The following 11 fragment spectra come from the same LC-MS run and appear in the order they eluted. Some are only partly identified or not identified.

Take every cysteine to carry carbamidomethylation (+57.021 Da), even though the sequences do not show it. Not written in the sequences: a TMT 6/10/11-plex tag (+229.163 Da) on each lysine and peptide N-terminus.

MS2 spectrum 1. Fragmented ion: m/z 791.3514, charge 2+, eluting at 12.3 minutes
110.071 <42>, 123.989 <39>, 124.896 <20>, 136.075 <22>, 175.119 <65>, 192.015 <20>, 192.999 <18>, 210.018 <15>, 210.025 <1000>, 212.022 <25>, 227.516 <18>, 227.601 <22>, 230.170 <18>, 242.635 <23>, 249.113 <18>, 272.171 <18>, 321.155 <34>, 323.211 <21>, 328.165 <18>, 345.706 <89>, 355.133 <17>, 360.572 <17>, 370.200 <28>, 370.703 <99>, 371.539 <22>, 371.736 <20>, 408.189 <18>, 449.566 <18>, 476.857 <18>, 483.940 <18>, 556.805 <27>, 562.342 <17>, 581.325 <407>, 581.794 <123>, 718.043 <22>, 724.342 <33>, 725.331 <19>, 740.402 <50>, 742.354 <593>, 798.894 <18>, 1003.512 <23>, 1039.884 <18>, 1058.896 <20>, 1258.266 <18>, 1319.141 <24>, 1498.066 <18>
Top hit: not identified

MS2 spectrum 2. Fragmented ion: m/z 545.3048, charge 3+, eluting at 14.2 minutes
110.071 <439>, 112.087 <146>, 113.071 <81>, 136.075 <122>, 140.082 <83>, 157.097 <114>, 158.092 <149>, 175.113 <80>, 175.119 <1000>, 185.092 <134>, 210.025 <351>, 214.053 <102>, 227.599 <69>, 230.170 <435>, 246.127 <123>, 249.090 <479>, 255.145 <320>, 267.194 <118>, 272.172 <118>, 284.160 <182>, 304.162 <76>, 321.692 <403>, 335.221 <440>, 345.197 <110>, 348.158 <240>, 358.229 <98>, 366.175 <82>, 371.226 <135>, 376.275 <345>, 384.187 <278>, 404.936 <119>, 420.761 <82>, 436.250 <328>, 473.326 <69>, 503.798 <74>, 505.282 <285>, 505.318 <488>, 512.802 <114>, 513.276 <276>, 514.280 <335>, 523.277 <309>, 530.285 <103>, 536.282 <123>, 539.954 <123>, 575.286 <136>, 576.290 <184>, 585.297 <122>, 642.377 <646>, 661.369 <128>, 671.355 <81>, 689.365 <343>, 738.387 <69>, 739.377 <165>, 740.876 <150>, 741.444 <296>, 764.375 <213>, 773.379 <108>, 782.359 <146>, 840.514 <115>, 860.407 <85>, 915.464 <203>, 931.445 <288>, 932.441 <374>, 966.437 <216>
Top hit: unassigned

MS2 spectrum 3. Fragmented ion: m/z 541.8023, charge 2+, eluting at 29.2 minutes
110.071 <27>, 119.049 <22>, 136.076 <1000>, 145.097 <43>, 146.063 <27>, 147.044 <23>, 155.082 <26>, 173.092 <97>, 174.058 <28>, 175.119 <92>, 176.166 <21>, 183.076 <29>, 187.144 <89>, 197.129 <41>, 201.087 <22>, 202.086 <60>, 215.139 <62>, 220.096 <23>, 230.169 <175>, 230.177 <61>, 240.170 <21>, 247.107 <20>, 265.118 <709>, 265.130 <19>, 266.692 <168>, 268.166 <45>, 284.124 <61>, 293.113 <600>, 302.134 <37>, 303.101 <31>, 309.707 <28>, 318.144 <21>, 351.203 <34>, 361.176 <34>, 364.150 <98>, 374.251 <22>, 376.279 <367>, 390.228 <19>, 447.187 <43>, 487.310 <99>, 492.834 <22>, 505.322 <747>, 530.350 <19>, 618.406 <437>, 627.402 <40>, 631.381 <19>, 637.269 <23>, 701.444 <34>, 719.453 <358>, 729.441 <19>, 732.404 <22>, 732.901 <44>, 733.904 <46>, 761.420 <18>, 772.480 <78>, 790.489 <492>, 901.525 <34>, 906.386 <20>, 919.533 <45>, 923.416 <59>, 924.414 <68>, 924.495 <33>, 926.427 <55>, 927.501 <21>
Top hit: no reliable match

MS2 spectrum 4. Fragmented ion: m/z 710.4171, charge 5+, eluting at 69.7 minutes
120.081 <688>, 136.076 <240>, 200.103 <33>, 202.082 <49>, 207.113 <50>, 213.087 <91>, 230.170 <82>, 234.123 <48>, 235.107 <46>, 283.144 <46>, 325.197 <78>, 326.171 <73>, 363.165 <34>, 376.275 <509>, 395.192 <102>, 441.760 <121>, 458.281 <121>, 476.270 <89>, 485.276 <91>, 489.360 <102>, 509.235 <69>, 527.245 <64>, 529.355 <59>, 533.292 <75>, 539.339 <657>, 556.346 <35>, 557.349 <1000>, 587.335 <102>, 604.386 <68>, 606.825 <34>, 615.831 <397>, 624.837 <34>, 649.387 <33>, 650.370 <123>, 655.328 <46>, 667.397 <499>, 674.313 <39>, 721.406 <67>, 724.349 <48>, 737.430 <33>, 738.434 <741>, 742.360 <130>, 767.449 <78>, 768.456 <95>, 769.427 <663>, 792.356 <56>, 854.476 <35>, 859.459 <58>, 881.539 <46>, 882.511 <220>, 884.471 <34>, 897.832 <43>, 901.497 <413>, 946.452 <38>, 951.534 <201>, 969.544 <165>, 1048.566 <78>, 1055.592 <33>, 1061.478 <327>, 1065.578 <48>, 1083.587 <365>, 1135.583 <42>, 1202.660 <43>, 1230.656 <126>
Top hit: unidentified
Seems to contain ions of: DLVPDLSNFYAQYK, charge 3, m/z 711.05; its peaks: 376.275 (y_1), 458.281 (b_2), 539.339 (y_2), 557.349 (b_3), 667.397 (y_3), 738.434 (y_4), 769.427 (b_5), 882.511 (b_6), 901.497 (y_5), 969.544 (b_7), 1048.566 (y_6), 1083.587 (b_8), 1230.656 (b_9)

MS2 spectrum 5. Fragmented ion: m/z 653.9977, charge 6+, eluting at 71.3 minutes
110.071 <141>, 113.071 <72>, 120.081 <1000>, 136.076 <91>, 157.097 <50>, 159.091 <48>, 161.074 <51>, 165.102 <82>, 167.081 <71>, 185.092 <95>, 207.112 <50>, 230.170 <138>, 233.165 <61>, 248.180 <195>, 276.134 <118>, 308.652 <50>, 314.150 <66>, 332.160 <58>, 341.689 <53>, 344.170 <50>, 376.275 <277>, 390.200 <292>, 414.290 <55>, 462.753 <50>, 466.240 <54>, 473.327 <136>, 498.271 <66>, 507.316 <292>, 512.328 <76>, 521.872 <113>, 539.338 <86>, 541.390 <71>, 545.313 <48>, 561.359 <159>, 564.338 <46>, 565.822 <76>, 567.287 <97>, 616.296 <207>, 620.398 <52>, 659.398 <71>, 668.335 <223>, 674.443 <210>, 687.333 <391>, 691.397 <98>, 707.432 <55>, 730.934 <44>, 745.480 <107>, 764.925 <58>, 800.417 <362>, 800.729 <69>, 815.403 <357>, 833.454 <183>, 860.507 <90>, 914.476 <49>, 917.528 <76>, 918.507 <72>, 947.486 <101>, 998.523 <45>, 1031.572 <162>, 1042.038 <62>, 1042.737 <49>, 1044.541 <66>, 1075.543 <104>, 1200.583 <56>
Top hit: none found

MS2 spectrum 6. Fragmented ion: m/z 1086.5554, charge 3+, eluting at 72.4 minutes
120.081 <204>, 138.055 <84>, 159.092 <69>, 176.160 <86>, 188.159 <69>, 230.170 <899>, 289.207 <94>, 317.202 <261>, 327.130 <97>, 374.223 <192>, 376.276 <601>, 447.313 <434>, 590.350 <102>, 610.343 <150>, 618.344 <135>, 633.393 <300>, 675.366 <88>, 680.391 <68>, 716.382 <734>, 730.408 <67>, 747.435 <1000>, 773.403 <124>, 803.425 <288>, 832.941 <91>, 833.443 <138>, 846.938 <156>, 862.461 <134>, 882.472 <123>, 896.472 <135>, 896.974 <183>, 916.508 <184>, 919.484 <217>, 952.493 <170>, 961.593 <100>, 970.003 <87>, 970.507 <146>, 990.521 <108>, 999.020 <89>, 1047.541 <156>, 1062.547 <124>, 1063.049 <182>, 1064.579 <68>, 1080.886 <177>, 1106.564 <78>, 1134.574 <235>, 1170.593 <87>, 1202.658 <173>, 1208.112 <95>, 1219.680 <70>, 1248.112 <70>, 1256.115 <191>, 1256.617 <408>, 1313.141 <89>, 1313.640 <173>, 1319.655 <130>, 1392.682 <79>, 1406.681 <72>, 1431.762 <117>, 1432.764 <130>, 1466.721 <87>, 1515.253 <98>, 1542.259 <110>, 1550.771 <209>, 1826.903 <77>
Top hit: no reliable match
Seems to contain ions of: SGPFGQIFRPDNFVFGQSGAGNNWAK, charge 3, m/z 1086.23; its peaks: 374.223 (b_2), 376.276 (y_1), 447.313 (y_2), 618.344 (b_4), 633.393 (y_3), 675.366 (b_5), 747.435 (y_4), 803.425 (b_6), 916.508 (b_7), 1219.680 (b_9), 1431.762 (b_11)

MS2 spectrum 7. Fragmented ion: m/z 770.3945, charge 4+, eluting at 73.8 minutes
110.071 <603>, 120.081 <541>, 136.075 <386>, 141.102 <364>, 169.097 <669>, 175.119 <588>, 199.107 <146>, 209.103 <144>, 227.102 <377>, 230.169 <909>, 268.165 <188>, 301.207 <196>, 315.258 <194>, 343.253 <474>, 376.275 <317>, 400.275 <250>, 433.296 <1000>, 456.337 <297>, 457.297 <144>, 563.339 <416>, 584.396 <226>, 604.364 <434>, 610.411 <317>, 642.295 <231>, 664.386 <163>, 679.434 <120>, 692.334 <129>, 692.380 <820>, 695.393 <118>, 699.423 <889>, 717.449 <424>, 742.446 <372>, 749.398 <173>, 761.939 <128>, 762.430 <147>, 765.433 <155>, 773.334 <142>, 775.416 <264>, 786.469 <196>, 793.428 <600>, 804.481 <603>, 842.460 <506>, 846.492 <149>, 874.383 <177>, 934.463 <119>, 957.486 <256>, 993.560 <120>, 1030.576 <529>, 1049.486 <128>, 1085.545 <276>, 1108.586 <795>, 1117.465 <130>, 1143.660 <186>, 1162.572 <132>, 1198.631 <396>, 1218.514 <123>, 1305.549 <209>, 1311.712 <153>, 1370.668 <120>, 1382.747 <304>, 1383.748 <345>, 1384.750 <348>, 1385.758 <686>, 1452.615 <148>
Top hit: no peptide assigned

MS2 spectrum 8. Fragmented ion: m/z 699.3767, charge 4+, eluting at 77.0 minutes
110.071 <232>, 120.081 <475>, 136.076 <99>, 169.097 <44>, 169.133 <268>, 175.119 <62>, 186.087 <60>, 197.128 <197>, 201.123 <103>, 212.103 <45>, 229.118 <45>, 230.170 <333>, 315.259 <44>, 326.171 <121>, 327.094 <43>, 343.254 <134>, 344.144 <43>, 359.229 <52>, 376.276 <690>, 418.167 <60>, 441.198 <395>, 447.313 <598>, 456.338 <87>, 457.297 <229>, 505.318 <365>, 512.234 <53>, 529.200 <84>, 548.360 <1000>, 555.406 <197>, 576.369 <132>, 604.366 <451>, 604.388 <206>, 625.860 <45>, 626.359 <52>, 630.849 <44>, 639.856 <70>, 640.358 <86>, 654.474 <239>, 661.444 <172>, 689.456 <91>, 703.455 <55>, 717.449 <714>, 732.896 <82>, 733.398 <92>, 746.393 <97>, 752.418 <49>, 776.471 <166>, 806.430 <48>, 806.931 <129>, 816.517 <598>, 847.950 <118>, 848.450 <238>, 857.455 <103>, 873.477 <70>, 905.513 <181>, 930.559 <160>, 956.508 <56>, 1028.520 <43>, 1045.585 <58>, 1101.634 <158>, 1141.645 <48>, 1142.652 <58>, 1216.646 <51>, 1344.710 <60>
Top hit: none found

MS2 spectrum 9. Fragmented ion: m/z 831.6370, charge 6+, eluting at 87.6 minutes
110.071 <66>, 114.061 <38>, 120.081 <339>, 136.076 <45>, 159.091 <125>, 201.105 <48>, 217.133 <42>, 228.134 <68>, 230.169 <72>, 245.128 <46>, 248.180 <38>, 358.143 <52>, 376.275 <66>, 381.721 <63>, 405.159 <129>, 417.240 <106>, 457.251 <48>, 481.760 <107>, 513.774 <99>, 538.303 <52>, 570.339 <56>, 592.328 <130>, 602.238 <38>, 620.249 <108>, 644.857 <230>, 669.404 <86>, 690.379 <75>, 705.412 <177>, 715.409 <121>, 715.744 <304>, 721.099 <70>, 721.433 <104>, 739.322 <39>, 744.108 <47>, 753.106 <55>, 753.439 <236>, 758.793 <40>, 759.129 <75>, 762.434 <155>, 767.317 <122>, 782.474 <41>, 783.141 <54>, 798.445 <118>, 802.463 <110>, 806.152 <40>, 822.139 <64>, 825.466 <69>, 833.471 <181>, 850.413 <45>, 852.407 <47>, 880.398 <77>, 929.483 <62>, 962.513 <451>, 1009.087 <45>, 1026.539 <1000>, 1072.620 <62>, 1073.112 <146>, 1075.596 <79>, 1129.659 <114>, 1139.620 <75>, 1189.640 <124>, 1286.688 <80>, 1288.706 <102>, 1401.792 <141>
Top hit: unassigned

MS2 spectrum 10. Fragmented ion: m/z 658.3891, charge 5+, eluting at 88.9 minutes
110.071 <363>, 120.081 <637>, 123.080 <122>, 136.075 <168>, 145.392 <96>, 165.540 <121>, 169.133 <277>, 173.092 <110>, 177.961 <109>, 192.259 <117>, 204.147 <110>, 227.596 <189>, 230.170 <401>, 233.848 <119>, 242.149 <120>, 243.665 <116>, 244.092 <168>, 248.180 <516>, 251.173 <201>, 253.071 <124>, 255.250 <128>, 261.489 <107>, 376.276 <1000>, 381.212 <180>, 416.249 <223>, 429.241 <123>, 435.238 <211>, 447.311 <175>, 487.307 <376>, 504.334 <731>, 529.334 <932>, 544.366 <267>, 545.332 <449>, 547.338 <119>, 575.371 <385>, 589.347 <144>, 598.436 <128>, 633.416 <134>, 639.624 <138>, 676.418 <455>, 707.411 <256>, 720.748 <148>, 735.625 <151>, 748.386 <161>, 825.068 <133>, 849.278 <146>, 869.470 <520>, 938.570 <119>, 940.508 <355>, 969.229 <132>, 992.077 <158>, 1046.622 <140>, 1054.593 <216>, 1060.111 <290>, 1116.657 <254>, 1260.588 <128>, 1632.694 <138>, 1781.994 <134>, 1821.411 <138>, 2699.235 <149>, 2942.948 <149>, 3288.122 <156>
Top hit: not identified

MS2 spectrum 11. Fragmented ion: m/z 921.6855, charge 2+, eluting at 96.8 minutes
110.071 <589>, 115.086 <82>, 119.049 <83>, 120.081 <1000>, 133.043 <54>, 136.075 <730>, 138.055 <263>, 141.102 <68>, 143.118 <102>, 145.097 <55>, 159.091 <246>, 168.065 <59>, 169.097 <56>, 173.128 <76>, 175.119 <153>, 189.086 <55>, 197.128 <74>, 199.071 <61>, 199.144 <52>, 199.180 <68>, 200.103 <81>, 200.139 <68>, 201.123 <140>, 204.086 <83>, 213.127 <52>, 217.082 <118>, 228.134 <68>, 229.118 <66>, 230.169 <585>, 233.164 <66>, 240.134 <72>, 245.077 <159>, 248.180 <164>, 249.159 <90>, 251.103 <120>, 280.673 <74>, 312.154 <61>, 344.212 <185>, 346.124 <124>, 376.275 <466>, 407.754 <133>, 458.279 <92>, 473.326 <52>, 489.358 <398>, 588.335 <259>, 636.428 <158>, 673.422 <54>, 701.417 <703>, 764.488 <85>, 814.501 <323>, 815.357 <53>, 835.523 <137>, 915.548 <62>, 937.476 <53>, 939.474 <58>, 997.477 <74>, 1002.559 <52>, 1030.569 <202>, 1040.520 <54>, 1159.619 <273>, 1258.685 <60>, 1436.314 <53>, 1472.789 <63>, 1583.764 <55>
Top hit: none found

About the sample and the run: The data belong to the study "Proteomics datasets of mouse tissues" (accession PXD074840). The sample analysed here came from Mus musculus. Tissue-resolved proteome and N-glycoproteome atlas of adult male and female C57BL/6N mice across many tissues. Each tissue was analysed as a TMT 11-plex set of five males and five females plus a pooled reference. Conditions of this sample: strain: C57BL/6N; sex: male and female mixed in TMT set. The proteins underwent trypsin digestion. How were the spectra acquired? On Orbitrap Exploris 240, using HCD.